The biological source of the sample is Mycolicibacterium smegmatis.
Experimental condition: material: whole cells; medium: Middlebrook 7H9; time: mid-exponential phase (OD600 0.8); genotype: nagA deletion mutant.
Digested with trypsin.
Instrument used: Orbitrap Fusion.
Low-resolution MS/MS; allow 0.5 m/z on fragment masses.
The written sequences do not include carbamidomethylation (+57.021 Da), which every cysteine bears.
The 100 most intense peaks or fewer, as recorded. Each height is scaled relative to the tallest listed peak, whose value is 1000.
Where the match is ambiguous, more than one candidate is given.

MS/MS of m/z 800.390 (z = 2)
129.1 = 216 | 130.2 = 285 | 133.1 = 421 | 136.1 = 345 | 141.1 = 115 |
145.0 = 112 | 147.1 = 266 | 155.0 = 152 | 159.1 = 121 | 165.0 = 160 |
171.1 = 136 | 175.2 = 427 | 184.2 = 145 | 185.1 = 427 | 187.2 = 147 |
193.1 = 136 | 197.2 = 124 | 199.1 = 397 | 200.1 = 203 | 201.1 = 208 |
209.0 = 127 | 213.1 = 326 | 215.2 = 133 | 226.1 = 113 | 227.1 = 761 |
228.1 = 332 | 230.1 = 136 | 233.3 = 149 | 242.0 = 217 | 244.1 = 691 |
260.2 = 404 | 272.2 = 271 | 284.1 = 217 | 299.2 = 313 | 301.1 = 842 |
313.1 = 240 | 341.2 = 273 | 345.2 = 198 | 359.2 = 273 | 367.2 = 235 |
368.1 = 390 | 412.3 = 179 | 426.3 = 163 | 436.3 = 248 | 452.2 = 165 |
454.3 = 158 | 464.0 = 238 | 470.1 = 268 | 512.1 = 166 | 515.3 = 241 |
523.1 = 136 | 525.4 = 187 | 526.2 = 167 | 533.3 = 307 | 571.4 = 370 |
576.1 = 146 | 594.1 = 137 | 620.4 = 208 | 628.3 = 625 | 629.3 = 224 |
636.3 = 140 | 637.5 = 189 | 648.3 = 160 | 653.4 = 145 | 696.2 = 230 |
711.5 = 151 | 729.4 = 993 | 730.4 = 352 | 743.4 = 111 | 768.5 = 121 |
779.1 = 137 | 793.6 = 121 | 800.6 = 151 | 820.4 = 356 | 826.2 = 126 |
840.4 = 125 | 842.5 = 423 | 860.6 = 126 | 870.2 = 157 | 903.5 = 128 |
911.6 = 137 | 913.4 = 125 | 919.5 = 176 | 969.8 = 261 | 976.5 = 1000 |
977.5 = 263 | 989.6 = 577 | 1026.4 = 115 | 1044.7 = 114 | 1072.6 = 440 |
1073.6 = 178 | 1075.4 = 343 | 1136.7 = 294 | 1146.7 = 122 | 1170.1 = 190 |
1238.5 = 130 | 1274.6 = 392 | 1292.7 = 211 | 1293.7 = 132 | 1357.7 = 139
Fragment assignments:
y1 +K	147.1
y2 +I	260.2
y3 +V	359.2
y5 +PD	571.4
y6 +G	628.3
y7 +T	729.4
y8 +I	842.5
y9 +F	989.6
y10 +M[Oxidation]	1136.7
b2 +DQ	244.1
b3 +G	301.1
b4 +Y	464.0
y1-H2O	129.1
y3-H2O	341.2
b2-H2O	226.1
b2-NH3	227.1
b3-NH3	284.1
b5-NH3	594.1
a4	436.3
imm. Y	136.1
y6 iso1	629.3
y7 iso1	730.4
Best candidate: DQGYM[Oxidation]FITGPDVIK, probability 99%
Molecular formula: C72H110N16O23S; Calculated mass: 1598.7650 Da; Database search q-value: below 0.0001; Protein match: Propionyl-CoA carboxylase beta chain (MSMEG_6391, A0R616); Position in protein: 186-199; Observed mass: 1598.765 Da; Order not fixed by the main ion series: D1-Q2, P10-D11